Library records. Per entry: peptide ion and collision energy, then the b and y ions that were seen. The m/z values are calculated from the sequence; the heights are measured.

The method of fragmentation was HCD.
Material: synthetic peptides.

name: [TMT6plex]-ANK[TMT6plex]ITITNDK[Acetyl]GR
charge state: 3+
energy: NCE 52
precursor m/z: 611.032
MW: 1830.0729
peak_mz	rel. int.	Annotation
175.119	56	y1
232.140	16	y2
301.207	31	b1
386.758	28	b3++
402.246	100	y3
415.250	28	b2
443.300	16	b4++
493.824	17	b5++
517.273	6	y4
550.366	2	b6++
631.316	4	y5
732.363	7	y6
772.508	3	b3
845.448	4	y7
885.592	1	b4
946.495	5	y8
1059.579	3	y9

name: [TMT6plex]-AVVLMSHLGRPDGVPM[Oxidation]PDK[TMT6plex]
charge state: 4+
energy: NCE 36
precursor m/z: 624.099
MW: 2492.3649
peak_mz	rel. int.	Annotation
294.681	14	y3++
301.207	6	b1
368.199	3	y4++
376.276	39	y1
400.276	9	b2
416.725	11	y5++
484.283	6	b7++
491.303	14	y2
499.344	16	b3
502.620	6	b12+++
521.627	7	b13+++
540.826	2	b8++
554.650	10	b14+++
587.001	5	b15+++
588.355	100	y3
612.428	18	b4
636.013	1	b16+++
647.387	8	b10++
707.372	4	y11++
735.391	4	y4
743.469	9	b5
753.427	18	b12++
763.914	4	y12++
781.937	36	b13++
830.501	12	b6
831.472	50	b14++
875.959	1	y14++
879.998	1	b15++
953.516	2	b16++
967.560	1	b7
988.534	1	y7

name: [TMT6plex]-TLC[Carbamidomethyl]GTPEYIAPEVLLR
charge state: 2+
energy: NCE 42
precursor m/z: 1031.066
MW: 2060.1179
peak_mz	rel. int.	Annotation
175.119	75	y1
288.203	13	y2
331.218	100	b1
401.287	11	y3
444.302	36	b2
500.355	32	y4
604.333	27	b3
629.398	1	y5
661.354	25	b4
726.451	17	y6
762.402	38	b5
797.488	13	y7
910.572	6	y8
988.497	24	b7
1073.635	14	y9
1151.560	12	b8
1202.678	1	y10
1264.645	5	b9
1299.731	19	y11
1335.682	3	b10
1400.778	1	y12
1457.800	4	y13
1617.830	2	y14

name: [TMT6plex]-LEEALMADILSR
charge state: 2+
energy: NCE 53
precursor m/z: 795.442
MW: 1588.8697
peak_mz	rel. int.	Annotation
175.119	77	y1
262.151	18	y2
343.254	47	b1
375.235	9	y3
472.297	60	b2
488.319	32	y4
601.339	100	b3
603.346	2	y5
672.377	87	b4
674.383	1	y6
785.461	33	b5
805.424	1	y7
916.501	4	b6
987.538	1	b7
1102.565	3	b8

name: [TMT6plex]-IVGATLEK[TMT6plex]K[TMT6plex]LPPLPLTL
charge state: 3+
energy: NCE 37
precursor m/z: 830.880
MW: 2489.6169
peak_mz	rel. int.	Annotation
132.102	3	y1
233.150	31	y2
343.254	28	b1
346.234	3	y3
442.323	16	b2
443.286	28	y4
499.344	5	b3
570.381	6	b4
635.910	6	b8++
653.423	3	y6
671.429	5	b5
750.476	41	y7
784.513	5	b6
814.539	56	b9++
854.063	3	y11++
863.560	2	y8
871.081	100	b10++
910.605	2	y12++
913.556	6	b7
919.608	9	b11++
968.134	3	b12++
1024.676	28	b13++
1025.158	20	y15++
1074.692	2	y16++
1129.745	3	b15++
1270.813	2	b8
1741.155	2	b10

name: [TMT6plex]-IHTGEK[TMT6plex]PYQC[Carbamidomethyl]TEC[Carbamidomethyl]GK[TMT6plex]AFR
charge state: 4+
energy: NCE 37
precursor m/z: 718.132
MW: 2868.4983
peak_mz	rel. int.	Annotation
175.119	99	y1
240.660	4	b2++
291.184	4	b3++
322.187	9	y2
343.254	100	b1
375.566	14	b6+++
384.216	6	b5++
393.224	14	y3
404.256	15	y5++
407.917	5	b7+++
462.271	14	b8+++
480.313	51	b2
484.271	50	y6++
504.957	12	b9+++
562.845	88	b6++
581.361	17	b3
599.316	14	y8++
638.382	9	b4
679.331	13	y9++
692.903	27	b8++
701.701	31	y13+++
743.361	13	y10++
756.932	29	b9++
763.722	16	y15+++
767.425	49	b5
797.405	39	y16+++
807.504	8	y5
824.892	13	y11++
826.434	15	b15+++
836.948	7	b10++
843.091	96	y17+++
873.419	92	y12++
887.472	9	b11++
899.136	47	b17+++
951.993	16	b12++
967.534	37	y6
1052.048	14	y13++
1096.577	14	y7
1116.569	13	y14++
1145.080	23	y15++
1195.604	35	y16++
1197.625	24	y8
1357.655	21	y9
1745.830	21	y12